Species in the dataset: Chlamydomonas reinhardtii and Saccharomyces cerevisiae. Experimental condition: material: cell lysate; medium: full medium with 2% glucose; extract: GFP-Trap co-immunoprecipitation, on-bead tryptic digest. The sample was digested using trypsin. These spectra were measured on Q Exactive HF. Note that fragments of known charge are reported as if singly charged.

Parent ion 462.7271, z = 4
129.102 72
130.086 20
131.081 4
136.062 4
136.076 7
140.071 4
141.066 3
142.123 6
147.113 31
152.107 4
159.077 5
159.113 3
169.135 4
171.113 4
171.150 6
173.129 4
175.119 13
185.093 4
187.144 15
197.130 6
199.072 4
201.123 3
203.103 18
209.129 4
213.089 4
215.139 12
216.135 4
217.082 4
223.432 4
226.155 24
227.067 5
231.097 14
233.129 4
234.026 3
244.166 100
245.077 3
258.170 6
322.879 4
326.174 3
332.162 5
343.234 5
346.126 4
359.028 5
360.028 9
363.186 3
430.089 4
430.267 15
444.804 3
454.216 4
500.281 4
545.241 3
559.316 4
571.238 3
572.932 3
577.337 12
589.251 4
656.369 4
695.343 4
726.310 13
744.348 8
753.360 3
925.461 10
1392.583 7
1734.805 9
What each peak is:
m/z 147.113: y1
m/z 244.166: y2
m/z 343.234: y3
m/z 430.267: y4
m/z 695.343: y12 2+
m/z 1734.805: y15
m/z 215.139: b2
m/z 129.102: y1-H2O
m/z 130.086: y1-NH3
m/z 226.155: y2-H2O
m/z 744.348: y7-NH3
m/z 197.130: b2-H2O
m/z 326.174: b3-H2O
m/z 187.144: a2
m/z 346.126: internal TED
m/z 500.281: internal NKKE
Peptide call: LTEDNKKEEDSESVPK, near certain, 99%
PTMs: none | Molecular formula: C76H126N20O33 | Precursor mass error: -0.2 ppm | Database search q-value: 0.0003 | Source protein: 20S-pre-rRNA D-site endonuclease NOB1 (NOB1, Q08444) | Location: 136-151 | Organism: Saccharomyces cerevisiae | Neutral mass: 1846.879 Da | Order not fixed by the main ion series: E3-D4, N5-E12